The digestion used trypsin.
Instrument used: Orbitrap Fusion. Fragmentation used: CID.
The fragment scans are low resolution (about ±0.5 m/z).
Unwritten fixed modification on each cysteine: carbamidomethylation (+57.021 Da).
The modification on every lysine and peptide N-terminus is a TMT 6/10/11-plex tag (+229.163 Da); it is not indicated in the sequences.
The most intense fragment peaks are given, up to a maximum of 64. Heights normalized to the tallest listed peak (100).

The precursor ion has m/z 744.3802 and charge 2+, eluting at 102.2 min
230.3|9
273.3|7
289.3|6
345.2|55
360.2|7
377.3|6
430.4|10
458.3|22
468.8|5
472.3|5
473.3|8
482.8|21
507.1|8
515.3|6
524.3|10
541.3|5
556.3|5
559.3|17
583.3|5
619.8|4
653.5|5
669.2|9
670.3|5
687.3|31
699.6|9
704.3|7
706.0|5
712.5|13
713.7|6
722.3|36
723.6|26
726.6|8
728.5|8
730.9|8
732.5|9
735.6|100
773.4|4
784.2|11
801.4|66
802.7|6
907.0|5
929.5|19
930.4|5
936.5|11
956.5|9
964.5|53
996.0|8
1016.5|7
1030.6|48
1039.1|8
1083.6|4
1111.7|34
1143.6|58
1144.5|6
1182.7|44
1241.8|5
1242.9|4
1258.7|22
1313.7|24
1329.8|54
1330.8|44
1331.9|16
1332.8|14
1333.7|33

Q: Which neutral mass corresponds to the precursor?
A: 1486.746 Da, which is the difference m/z − 1.00728 multiplied by 2.

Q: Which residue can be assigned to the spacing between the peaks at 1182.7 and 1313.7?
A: Gap: 131.0 | Match: methionine (M) | Residue mass: 131.0

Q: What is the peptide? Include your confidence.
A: DLTQNYFAMR
Confidence: confident

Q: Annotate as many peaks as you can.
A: 289.3 is y2-NH3, 345.2 is b1, 360.2 is y3-NH3, 377.3 is y3, 430.4 is a2, 458.3 is b2, 524.3 is y4, 541.3 is b3-H2O, 559.3 is b3, 687.3 is y5, 735.6 is parent-H2O++, 773.4 is a5, 801.4 is y6, 929.5 is y7, 930.4 is y7 iso1, 936.5 is a6, 964.5 is b6, 1030.6 is y8, 1083.6 is a7, 1111.7 is b7, 1143.6 is y9, 1144.5 is y9 iso1, 1182.7 is b8, 1313.7 is b9

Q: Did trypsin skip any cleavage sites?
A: No site was missed.

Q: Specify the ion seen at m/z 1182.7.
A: m/z 1182.7 is identified as b8, representing the first 8 residues (DLTQNYFA), charge 1+.

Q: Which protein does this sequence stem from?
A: Syntaxin 16 (PAPYR_8240, A0ABQ8UCJ2), residues 297 to 306.